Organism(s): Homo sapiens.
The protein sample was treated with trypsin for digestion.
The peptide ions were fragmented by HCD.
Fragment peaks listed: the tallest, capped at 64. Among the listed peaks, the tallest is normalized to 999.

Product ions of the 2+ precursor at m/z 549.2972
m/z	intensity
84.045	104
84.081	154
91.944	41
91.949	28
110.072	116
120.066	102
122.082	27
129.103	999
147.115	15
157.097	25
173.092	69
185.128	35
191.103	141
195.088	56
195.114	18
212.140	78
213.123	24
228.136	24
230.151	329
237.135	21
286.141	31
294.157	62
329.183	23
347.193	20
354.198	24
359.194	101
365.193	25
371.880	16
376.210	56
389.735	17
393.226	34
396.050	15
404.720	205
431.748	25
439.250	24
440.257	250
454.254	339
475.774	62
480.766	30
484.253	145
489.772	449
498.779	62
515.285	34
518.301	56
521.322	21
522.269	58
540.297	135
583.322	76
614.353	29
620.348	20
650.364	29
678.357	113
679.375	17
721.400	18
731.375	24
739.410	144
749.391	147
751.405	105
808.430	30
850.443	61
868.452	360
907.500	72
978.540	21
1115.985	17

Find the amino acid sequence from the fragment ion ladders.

The precursor sits at m/z 549.2972 with charge 2+, so the neutral mass is 1096.580 Da.

y series, read from the C-terminus, starting from water plus a proton (19.018):
y1 120.066: +101.048 = T
y2 191.103: +71.037 = A
y(n) 347.193: +156.090 = a gap (could be R, or G + V, in either order)
y(n) 484.253: +137.060 = H
y(n) 583.322: +99.069 = V
y(n) 739.410: +156.088 = a gap (could be R, or G + V, in either order)
y(n) 868.452: +129.042 = E
Gap from the last y ion to MH+: 229.14 = a gap (could be K + T, in either order)

b ladder as read from the N-terminus, with a proton (1.007) as the base:
b2 230.151: +229.144 = a gap (could be K + T, in either order)
b3 359.194: +129.043 = E
b(n) 515.285: +156.091 = a gap (could be R, or G + V, in either order)
b(n) 614.353: +99.068 = V
b(n) 751.405: +137.052 = H
b(n) 808.430: +57.025 = G
b(n) 907.500: +99.070 = V
b(n) 978.540: +71.040 = A
From the last b ion to the whole peptide (MH+ - H2O): 101.04 = T

Result: (229.144 Da)E(156.091 Da)VHGVAT, incomplete where a mass is shown.

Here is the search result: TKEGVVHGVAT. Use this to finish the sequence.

229.144 = TK (calculated 229.143)
156.091 = GV (calculated 156.090)
The whole peptide comes to 1096.588 Da, against 1096.580 measured.

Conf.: near certain
What each peak is: 84.045 immonium E-H2O, 84.081 immonium K-NH3, 110.072 immonium H, 120.066 y1, 129.103 int GV-CO, 157.097 int GV, 173.092 y2-H2O, 191.103 y2, 195.088 int HG, 212.140 b2-H2O, 213.123 b2-NH3, 228.136 int GVA, 230.151 b2, 237.135 int VH, 286.141 int EGV, 294.157 int VHG, 329.183 y4-H2O, 347.193 y4, 359.194 b3, 365.193 int HGVA, 376.210 b7++, 393.226 int GVVH, 404.720 b8++, 454.254 b9++, 480.766 b10-H2O++, 484.253 y5, 489.772 b10++, 498.779 y10++, 515.285 b5, 540.297 p-H2O++, 583.322 y6, 614.353 b6, 721.400 y8-H2O, 739.410 y8, 751.405 b7, 808.430 b8, 850.443 y9-H2O, 868.452 y9, 907.500 b9, 978.540 b10